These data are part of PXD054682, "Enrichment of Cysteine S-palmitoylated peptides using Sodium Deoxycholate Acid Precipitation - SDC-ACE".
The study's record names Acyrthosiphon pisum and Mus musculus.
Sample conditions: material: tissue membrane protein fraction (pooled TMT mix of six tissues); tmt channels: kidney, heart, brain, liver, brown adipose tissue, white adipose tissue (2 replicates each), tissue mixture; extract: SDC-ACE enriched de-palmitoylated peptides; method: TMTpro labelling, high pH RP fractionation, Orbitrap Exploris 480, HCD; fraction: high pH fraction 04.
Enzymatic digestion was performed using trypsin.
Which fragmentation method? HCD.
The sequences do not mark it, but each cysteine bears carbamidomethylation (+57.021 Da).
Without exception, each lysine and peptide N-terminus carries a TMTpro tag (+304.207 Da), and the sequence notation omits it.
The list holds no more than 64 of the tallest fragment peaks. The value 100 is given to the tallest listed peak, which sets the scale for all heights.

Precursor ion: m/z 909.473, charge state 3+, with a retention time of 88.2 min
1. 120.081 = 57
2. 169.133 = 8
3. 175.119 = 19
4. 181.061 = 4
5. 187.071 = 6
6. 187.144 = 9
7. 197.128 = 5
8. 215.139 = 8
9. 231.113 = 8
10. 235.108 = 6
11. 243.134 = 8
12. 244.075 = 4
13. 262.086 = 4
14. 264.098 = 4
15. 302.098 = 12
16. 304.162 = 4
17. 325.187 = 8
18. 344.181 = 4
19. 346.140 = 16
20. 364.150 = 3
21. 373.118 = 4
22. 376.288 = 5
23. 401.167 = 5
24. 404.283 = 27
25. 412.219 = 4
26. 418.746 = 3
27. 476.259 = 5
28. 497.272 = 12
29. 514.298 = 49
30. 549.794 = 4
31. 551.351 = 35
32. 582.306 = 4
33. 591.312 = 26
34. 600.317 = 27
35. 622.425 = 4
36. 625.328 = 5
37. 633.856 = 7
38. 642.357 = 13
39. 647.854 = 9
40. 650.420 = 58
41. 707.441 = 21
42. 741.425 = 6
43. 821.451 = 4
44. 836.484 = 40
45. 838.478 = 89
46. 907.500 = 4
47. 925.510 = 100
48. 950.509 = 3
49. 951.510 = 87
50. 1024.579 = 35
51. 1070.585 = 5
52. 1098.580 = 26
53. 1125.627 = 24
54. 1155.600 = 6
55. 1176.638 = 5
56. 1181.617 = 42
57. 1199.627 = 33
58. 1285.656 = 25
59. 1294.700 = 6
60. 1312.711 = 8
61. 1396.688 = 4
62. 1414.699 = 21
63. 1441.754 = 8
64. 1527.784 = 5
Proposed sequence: VFVGEDFTIECTVSPVQPLER, very strong
Molecular formula: C116[13C]7H193N27[15N]2O38S | Theoretical neutral mass: 2725.3958 Da | Observed mass: 2725.397 Da
Fragment assignments:
imm. F	120.081
internal-PV-28	169.133
y1	175.119
internal-GE	187.071
internal-TI-28	187.144
internal-PV	197.128
internal-TI	215.139
internal-IE	243.134
internal-CT-18	244.075
internal-CT	262.086
internal-GED	302.098
y2	304.162
internal-PVQ	325.187
internal-TIE	344.181
internal-DFT-18	346.140
internal-DFT	364.150
a1	376.288
internal-VGED	401.167
b1	404.283
internal-SPVQ	412.219
y4-17	497.272
y4	514.298
b2	551.351
a3	622.425
y5-17	625.328
y5	642.357
b3	650.420
b4	707.441
y6	741.425
y7-17	821.451
b5	836.484
y7	838.478
y8-18	907.500
y8	925.510
b6	951.510
y9	1024.579
a7	1070.585
b7	1098.580
y10	1125.627
b8-18	1181.617
b8	1199.627
y11	1285.656
b9-18	1294.700
b9	1312.711
y12-18	1396.688
y12	1414.699
b10	1441.754
y13	1527.784